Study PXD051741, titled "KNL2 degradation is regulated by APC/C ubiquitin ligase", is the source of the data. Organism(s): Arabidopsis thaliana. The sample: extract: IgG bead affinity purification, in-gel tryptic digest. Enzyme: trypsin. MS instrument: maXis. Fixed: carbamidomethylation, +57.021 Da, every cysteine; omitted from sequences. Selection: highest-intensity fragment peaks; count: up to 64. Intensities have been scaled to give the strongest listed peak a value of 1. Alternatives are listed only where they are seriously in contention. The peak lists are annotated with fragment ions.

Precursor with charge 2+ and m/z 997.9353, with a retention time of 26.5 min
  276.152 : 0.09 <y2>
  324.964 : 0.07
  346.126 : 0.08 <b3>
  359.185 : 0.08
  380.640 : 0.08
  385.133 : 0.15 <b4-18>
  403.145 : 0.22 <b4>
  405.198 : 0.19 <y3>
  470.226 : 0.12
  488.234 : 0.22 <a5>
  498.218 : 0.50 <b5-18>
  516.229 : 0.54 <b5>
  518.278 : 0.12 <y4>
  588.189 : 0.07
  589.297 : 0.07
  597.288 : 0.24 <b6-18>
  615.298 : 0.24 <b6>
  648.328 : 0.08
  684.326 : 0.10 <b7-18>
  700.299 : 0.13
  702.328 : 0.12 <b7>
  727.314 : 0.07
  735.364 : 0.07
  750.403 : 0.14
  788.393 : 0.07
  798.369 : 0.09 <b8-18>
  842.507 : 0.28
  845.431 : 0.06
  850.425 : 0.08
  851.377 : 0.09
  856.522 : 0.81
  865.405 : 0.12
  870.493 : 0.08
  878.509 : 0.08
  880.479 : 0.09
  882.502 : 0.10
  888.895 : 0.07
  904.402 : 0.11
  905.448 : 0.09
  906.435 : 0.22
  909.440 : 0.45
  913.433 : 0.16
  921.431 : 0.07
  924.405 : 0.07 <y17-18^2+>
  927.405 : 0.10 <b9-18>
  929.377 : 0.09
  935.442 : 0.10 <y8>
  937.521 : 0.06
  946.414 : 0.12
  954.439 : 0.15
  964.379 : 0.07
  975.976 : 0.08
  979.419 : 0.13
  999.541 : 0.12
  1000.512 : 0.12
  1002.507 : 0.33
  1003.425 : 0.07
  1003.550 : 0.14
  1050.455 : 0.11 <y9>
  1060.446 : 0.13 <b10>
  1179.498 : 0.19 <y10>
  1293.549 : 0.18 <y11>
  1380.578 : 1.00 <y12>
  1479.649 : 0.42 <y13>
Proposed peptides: {"ESEGIVSNEDSNSEIEEK": "99%"}
Theoretical neutral mass: 1993.8600 Da
Observed mass: 1993.856 Da